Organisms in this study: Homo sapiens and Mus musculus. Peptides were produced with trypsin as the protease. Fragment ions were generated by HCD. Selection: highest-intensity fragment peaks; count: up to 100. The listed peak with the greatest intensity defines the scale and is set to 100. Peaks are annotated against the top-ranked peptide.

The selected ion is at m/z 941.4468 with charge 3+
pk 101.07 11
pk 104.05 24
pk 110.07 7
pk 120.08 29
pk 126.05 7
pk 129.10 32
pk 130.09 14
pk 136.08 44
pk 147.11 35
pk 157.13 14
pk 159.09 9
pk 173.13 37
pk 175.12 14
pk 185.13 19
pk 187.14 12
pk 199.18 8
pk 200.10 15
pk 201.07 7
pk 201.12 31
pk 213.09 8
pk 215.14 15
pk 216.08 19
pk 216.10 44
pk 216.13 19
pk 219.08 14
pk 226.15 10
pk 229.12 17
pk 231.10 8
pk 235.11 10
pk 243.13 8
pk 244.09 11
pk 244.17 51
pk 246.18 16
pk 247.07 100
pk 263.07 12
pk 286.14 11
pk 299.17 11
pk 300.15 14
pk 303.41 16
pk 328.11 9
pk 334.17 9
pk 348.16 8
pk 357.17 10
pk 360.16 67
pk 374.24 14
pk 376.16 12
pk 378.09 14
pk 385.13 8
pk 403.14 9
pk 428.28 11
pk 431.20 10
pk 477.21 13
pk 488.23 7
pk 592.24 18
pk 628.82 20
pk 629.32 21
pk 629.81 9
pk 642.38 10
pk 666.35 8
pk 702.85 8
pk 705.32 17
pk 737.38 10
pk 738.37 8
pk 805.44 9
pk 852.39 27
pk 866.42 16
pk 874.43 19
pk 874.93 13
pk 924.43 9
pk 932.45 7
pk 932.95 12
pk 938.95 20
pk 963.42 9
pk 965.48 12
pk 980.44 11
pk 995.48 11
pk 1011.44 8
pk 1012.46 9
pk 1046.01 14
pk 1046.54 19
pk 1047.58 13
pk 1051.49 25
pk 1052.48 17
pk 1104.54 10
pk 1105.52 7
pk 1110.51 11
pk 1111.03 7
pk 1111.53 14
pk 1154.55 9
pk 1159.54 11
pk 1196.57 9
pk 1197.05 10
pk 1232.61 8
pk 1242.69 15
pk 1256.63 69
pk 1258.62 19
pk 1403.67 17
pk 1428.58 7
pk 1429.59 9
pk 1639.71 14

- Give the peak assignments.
  104.05 = imm(M), 110.07 = imm(H), 120.08 = imm(F), 129.10 = y1-H2O, 130.09 = y1-NH3, 136.08 = imm(Y), 147.11 = y1, 219.08 = a2, 244.09 = AGD internal, 246.18 = y2, 247.07 = b2, 300.15 = DLA internal, 357.17 = DLAG internal, 360.16 = b3, 374.24 = y4, 403.14 = GDET internal, 431.20 = b4, 628.82 = y12²⁺, 629.32 = y12²⁺ 13C, 666.35 = y6, 737.38 = y7, 866.42 = y8, 874.43 = y17²⁺, 938.95 = y18²⁺, 965.48 = y9, 1046.01 = y20²⁺, 1159.54 = y22-NH3²⁺, 1196.57 = y23²⁺, 1256.63 = y12, 1403.67 = y13

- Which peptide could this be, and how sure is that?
  MDLAGDETIEGSSLFPGHVEAYEGAVK
Probability correct: 99%

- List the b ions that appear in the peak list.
  b2, b3 and b4.

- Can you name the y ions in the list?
  y1, y2, y4, y6, y7, y8, y9, y12, y13, y17, y18, y20 and y23.

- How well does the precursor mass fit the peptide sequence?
  The expected m/z is 941.4445, making the error +2.5 ppm.

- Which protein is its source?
  Adenosine deaminase (Ada, P03958, Mus musculus), residues 180 to 206.